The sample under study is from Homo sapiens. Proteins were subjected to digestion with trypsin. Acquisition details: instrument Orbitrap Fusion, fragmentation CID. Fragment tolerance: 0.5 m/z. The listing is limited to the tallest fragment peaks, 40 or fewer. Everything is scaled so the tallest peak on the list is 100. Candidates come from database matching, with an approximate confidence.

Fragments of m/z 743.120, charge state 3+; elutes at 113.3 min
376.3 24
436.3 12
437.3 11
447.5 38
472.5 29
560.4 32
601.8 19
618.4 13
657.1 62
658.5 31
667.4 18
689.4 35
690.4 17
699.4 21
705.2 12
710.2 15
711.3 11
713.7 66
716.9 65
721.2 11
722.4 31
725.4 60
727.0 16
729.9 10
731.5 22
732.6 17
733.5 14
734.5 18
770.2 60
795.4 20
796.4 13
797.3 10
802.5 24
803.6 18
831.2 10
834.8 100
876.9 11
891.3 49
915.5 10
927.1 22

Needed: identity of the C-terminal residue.
Lysine, written K.

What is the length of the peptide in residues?
15 residues long.

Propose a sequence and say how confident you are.
[TMT6plex]-RLTDLDK[Acetyl]AQLLEIAK[TMT6plex] - 0.99

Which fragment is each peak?
834.8: b12++ | 713.7: b10++ | 657.1: b9++ | 770.2: b11++ | 891.3: b13++ | 689.4: y4+ | 560.4: y3+ | 472.5: b6++ | 376.3: y1+ | 802.5: y5+ | 690.4: y4+ isotope | 618.4: b14+++ | 915.5: y6+ or a6+